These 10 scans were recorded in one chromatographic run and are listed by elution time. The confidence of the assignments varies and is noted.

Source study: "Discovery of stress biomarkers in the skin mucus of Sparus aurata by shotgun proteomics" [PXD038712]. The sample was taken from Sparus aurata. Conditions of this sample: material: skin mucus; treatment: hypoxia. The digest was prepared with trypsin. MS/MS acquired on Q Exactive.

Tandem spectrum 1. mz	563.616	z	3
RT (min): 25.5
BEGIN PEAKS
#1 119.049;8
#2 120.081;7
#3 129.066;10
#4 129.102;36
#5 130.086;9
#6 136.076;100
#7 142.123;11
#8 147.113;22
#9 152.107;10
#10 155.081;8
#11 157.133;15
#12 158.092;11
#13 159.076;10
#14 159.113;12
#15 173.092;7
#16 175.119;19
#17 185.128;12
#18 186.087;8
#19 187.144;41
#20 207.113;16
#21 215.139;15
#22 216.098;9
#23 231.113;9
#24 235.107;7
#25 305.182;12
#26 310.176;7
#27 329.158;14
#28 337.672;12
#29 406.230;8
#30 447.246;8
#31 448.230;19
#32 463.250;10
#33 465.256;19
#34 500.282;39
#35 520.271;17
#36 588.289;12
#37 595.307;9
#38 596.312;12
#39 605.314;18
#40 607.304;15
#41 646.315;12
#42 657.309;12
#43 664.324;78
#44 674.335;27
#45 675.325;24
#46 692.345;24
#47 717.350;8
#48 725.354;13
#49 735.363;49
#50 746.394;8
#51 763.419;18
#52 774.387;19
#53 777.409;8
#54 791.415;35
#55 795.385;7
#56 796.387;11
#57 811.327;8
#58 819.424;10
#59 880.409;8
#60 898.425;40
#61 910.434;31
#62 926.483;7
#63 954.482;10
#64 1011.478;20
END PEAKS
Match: RGYAR[Deamidated]SVYAGSGGTGTK - highly likely, 90%
Elemental formula: C71H113N23O25
Calculated monoisotopic mass: 1687.8278 Da
Protein: Keratin 15 (krt94, A0A671TYG0)
Species: Sparus aurata
Assigned peaks: internal AG at 129.066, y1-H2O at 129.102, y1-NH3 at 130.086, imm(Y) at 136.076, y1 at 147.113, internal GT at 159.076, internal YA-CO at 207.113, internal AGS at 216.098, internal YA at 235.107, y3 at 305.182, b6-H2O(2+) at 337.672, y4 at 406.230, b4 at 448.230, y5 at 463.250, y6 at 520.271, b5-NH3 at 588.289, b5 at 605.314, y7 at 607.304, y8-H2O at 646.315, y8 at 664.324, b6-H2O at 674.335, b6-NH3 at 675.325, b6 at 692.345, y9-H2O at 717.350, y9 at 735.363, a7 at 763.419, b7-NH3 at 774.387, b7 at 791.415, y10-H2O at 880.409, y10 at 898.425, a8 at 926.483, b8 at 954.482

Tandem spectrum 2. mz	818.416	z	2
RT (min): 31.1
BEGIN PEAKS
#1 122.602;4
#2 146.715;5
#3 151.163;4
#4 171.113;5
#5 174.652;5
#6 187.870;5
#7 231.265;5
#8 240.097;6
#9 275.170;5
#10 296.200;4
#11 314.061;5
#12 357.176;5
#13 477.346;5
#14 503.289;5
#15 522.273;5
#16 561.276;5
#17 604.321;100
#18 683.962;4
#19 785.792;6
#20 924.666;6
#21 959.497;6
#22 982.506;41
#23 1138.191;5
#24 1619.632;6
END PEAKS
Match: no peptide assigned

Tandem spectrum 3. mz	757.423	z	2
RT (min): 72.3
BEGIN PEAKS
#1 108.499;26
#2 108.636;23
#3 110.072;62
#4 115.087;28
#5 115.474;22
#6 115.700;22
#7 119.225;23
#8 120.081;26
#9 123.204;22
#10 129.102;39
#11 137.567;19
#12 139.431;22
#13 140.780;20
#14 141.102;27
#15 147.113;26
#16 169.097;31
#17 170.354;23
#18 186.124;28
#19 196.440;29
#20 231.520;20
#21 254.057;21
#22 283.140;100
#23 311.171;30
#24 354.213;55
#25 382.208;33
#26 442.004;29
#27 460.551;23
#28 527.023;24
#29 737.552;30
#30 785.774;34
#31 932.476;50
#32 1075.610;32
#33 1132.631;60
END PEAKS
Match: PANVGPQFTSGVIVK - highly likely, 90%
Elemental formula: C69H112N18O20
Calculated monoisotopic mass: 1512.8300 Da
Protein: La-related protein 7 (LARP7, A0A671YWY1)
Species: Sparus aurata
Assigned peaks: imm(F) at 120.081, y1-H2O at 129.102, a2 at 141.102, y1 at 147.113, b2 at 169.097, b3 at 283.140, a4 at 354.213, b4 at 382.208, y10 at 1075.610, y11 at 1132.631

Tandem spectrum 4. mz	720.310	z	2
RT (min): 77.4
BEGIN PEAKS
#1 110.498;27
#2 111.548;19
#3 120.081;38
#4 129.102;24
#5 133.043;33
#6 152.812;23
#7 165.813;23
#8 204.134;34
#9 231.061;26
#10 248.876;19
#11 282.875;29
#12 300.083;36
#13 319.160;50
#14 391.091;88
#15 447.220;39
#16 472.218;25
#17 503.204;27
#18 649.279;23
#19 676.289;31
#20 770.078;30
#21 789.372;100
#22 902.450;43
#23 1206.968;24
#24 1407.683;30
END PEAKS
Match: DDC[Carbamidomethyl]FILDNGAN[Deamidated]GK - highly likely, 95%
Elemental formula: C59H90N16O24S
Calculated monoisotopic mass: 1438.6035 Da
Protein: Macrophage-capping protein (CAPG, A0A671VU84)
Species: Sparus aurata
Assigned peaks: imm(F) at 120.081, y1-H2O at 129.102, imm(C(cam)) at 133.043, y2 at 204.134, b2 at 231.061, y3 at 319.160, b3 at 391.091, y5 at 447.220, y7 at 676.289, y8 at 789.372, y9 at 902.450

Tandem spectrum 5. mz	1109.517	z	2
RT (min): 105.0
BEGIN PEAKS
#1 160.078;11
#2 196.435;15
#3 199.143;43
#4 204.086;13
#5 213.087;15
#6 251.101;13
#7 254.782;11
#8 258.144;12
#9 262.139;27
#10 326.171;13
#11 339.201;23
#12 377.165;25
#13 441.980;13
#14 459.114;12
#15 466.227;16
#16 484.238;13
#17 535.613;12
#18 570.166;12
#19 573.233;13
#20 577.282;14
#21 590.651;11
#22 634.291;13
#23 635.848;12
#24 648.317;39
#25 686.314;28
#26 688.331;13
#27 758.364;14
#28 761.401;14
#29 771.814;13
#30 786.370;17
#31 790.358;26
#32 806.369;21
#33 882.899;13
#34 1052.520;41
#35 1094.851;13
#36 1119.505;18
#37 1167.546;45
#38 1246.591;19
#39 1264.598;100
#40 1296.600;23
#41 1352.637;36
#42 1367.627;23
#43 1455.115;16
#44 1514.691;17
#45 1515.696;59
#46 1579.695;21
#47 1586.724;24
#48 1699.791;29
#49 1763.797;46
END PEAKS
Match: GTITEMAYSPN[Deamidated]GAYLATVDDK - highly likely, 90%
Elemental formula: C96H148N22O36S
Calculated monoisotopic mass: 2217.0147 Da
Protein: WD repeat domain 1 (WDR1, A0A671UEA4)
Species: Sparus aurata
Assigned peaks: y2 at 262.139, y3 at 377.165, b5-H2O at 484.238, y5 at 577.282, y6 at 648.317, b7-H2O at 686.314, y7 at 761.401, y10 at 1052.520, y11 at 1167.546, y12-H2O at 1246.591, y12 at 1264.598, y14 at 1514.691

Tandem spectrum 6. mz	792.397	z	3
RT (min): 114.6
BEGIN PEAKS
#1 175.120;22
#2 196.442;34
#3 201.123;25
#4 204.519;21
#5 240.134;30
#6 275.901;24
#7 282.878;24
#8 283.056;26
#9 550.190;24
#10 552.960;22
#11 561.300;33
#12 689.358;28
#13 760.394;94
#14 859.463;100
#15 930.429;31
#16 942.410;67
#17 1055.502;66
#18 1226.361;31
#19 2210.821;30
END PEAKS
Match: APAPASTSSGDLFSNIVAQGETVR - highly likely, 90%
Elemental formula: C101H163N29O37
Calculated monoisotopic mass: 2374.1765 Da
Protein: Bifunctional glutamate/proline--tRNA ligase (EPRS1, A0A671YUF6)
Species: Sparus aurata
Assigned peaks: y1 at 175.120, internal TV at 201.123, b3 at 240.134, y5 at 561.300, y6 at 689.358, y7 at 760.394, y8 at 859.463, b11 at 942.410, b12 at 1055.502

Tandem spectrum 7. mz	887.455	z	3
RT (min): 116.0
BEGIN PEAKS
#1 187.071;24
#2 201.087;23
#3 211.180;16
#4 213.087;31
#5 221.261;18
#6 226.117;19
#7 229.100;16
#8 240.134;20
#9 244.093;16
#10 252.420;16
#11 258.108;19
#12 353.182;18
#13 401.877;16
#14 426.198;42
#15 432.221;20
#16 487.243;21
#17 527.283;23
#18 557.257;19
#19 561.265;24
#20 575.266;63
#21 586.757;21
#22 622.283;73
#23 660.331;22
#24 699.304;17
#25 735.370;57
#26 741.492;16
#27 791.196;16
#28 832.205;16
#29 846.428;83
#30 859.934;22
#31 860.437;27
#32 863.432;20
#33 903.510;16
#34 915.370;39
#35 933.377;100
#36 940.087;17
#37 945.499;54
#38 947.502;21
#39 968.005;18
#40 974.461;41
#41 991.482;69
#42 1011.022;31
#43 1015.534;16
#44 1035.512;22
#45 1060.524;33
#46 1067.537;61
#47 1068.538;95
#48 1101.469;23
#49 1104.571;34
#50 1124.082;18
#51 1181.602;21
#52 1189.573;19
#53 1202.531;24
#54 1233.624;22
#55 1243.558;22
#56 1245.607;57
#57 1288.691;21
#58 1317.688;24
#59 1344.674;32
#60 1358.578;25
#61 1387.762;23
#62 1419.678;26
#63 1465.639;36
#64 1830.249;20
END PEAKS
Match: unknown

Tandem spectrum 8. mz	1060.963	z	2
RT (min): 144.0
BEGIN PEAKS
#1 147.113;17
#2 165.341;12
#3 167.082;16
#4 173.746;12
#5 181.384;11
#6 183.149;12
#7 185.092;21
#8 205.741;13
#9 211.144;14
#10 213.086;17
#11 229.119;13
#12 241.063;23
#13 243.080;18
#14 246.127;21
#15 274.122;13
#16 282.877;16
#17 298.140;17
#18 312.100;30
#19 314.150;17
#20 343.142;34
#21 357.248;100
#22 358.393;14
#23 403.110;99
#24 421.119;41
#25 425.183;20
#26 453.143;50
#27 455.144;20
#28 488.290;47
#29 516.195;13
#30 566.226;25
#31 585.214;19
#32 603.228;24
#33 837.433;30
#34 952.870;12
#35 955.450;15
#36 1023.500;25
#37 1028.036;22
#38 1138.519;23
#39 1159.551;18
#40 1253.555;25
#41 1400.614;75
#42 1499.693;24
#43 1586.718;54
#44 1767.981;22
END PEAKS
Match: EMC[Carbamidomethyl]LSVFDDGEYWMPLK via the M+1 peak - almost certain, 99%
Elemental formula: C95H138N20O29S3
Calculated monoisotopic mass: 2118.9101 Da
Protein: Zgc:136872 (LOC115565930, A0A671WTC6)
Species: Sparus aurata
Assigned peaks: y1 at 147.113, internal PL-CO at 183.149, internal PL at 211.144, b2-H2O at 243.080, internal C[Carbamidomethyl]L-CO at 246.127, internal C[Carbamidomethyl]L at 274.122, y3 at 357.248, b3-H2O at 403.110, b3 at 421.119, y4 at 488.290, b4-H2O at 516.195, b5-H2O at 603.228, y6 at 837.433, y8 at 1023.500, y9 at 1138.519, y10 at 1253.555, y11 at 1400.614, y12 at 1499.693, y13 at 1586.718

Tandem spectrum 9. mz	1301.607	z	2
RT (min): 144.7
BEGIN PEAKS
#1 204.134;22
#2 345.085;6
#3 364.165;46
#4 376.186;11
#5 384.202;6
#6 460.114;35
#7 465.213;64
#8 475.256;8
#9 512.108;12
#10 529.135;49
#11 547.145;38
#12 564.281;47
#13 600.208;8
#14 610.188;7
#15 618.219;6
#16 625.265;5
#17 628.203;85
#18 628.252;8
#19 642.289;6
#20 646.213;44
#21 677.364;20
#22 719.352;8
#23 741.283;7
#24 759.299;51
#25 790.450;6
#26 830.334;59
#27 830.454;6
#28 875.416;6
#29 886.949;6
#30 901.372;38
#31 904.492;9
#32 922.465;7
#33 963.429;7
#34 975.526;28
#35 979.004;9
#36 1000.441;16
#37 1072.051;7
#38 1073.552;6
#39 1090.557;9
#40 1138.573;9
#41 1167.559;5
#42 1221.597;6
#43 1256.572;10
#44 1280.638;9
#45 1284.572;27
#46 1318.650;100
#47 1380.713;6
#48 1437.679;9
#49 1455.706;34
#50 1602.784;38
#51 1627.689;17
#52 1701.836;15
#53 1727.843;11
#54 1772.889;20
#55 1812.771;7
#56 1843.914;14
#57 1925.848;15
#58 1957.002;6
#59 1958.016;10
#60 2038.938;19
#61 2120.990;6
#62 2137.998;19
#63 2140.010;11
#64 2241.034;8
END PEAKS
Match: C[Carbamidomethyl]SN[Ammonia-loss]DSVLAAVFHPMDANLIVTC[Carbamidomethyl]GK - more likely than not, 70%
Assigned peaks: y2 at 204.134, b3 at 345.085, y3 at 364.165, internal VFH at 384.202, b4 at 460.114, y4 at 465.213, b5-H2O at 529.135, b5 at 547.145, y5 at 564.281, a6 at 618.219, b6-H2O at 628.203, internal PMDANL at 642.289, b6 at 646.213, y6 at 677.364, y13-H2O(2+) at 719.352, b7-H2O at 741.283, b7 at 759.299, y7 at 790.450, b8 at 830.334, y16(2+) at 886.949, b9 at 901.372, y8 at 904.492, y17(2+) at 922.465, b18(2+) at 963.429, y9 at 975.526, y18(2+) at 979.004, b10 at 1000.441, y20(2+) at 1072.051, y10 at 1090.557, y11 at 1221.597, a12 at 1256.572, b12 at 1284.572, y12 at 1318.650, y13 at 1455.706, y14 at 1602.784, b15 at 1627.689, y15 at 1701.836, y16 at 1772.889, b17 at 1812.771, y17 at 1843.914, b18 at 1925.848, y18 at 1957.002, y18 M+1 at 1958.016, b19 at 2038.938, b20-NH3 at 2120.990, b20 at 2137.998

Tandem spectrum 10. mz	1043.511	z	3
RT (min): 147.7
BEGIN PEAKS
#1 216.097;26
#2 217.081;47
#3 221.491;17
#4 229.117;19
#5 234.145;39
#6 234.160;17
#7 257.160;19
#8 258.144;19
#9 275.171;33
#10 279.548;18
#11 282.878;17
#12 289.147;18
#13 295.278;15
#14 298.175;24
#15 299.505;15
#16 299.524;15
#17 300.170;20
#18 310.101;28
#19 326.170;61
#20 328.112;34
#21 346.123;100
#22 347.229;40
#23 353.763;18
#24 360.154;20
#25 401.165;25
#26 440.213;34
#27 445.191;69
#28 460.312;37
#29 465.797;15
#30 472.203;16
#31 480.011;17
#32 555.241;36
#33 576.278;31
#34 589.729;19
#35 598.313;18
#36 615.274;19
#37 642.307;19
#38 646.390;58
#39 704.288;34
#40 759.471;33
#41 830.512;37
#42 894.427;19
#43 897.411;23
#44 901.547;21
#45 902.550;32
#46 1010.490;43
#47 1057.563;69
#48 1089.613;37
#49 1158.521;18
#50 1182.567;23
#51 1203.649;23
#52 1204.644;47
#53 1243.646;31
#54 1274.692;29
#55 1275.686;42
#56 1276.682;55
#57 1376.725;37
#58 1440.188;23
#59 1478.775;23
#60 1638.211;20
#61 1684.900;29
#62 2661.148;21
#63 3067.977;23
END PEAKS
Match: TTSEATMLETFPDINTTAN[Deamidated]GMAALWLLSK - highly likely, 90%
Elemental formula: C137H218N32O47S2
Calculated monoisotopic mass: 3127.5094 Da
Assigned peaks: y2 at 234.145, internal PDI at 326.170, y3 at 347.229, internal FPD at 360.154, b4-H2O at 401.165, internal PDIN at 440.213, y4 at 460.312, b5-H2O at 472.203, internal PDINTT at 642.307, y5 at 646.390, b7-H2O at 704.288, y6 at 759.471, y7 at 830.512, y8 at 901.547, y10 at 1089.613, y11 at 1204.644, y12 at 1275.686, y12 M+1 at 1276.682, y13 at 1376.725